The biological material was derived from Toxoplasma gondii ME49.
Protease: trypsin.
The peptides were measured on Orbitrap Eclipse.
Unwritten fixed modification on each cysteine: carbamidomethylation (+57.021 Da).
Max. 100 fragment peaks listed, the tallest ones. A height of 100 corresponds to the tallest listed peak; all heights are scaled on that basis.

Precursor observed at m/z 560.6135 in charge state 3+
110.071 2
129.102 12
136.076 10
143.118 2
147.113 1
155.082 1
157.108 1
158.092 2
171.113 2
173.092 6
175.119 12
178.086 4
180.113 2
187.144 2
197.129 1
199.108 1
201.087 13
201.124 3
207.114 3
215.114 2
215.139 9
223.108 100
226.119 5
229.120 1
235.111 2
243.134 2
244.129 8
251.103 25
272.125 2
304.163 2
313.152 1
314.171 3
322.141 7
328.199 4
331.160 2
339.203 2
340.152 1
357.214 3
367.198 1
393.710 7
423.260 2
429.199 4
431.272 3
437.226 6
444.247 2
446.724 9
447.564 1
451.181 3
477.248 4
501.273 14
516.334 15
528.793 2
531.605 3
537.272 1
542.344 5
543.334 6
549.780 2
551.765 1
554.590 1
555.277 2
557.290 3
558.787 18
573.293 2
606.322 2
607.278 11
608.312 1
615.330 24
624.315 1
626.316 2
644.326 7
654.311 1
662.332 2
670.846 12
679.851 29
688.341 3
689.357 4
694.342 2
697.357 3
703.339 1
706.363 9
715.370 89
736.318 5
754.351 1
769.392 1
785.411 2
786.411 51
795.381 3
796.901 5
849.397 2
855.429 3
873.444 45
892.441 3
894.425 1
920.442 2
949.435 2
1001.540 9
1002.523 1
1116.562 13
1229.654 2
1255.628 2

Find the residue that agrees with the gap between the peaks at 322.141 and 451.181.
The distance between the peaks is 129.040, which fits the residue mass of glutamate (E), 129.043.

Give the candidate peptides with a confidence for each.
1. SYAEIDKSPEEQKR (0.99)

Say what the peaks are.
136.076,immonium Y
157.108,y1-H2O
158.092,y1-NH3
173.092,int(AE-CO)
175.119,y1
201.087,int(AE)
201.124,int(ID-CO)
207.114,int(YA-CO)
215.139,int(EI-CO)
223.108,a2
229.120,int(ID)
235.111,int(YA)
243.134,int(EI)
244.129,int(DK)
251.103,b2
313.152,int(DKS-H2O)
314.171,int(AEI)
322.141,b3
331.160,int(DKS)
357.214,int(IDK)
393.710,y6++
429.199,int(AEID)
431.272,y3
437.226,y7++
444.247,int(IDKS)
451.181,b4
477.248,y12+++
501.273,y8++
531.605,y13+++
549.780,y9-H2O++
558.787,y9++
606.322,y10-H2O++
615.330,y10++
670.846,y11-H2O++
679.851,y11++
689.357,y5
706.363,y12-H2O++
715.370,y12++
769.392,y6-NH3
786.411,y6
796.901,y13++
855.429,y7-H2O
873.444,y7
894.425,b8
1001.540,y8
1116.562,y9
1229.654,y10